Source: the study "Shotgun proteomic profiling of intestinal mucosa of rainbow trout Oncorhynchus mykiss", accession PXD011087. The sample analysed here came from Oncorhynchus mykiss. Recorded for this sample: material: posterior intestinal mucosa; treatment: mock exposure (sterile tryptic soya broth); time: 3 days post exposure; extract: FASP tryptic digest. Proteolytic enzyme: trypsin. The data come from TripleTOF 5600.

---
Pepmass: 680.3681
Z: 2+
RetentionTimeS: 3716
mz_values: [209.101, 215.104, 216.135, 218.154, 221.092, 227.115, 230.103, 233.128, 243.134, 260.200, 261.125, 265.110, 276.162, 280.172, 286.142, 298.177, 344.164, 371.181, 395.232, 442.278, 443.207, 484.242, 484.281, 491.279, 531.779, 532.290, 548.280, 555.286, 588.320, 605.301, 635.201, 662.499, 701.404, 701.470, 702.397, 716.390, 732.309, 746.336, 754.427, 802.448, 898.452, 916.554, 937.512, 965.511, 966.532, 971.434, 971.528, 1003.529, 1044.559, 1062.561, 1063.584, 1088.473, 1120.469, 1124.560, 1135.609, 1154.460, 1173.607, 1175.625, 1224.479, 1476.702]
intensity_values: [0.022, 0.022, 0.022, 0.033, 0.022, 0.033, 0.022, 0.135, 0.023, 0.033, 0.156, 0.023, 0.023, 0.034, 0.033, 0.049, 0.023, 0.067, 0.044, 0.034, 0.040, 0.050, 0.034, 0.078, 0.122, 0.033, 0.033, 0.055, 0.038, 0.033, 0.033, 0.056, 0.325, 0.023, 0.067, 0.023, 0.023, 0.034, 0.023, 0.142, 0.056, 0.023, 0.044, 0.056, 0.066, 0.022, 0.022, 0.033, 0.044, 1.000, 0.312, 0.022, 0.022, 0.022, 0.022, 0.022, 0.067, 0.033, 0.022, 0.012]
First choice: SPIPYTPLC[+57.0215]LAK
Reliability: fairly high, 90%
Modifications: carbamidomethylation on C9; Theoretical neutral mass: 1358.7268 Da; Explained intensity: 53%; Backbone bonds with an ion: 5 of 11; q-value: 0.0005; Observed mass: 1358.722 Da; Order taken from the database: S1-P2, P7-K12
Labelled peaks:
internal PY-CO 233.128
internal PY 261.125
b3 298.177
b4 395.232
y9++ 531.779
y10++ 588.320
y6 701.404
y7 802.448
y8 965.511
y9-H2O 1044.559
y9 1062.561
b10-H2O 1124.560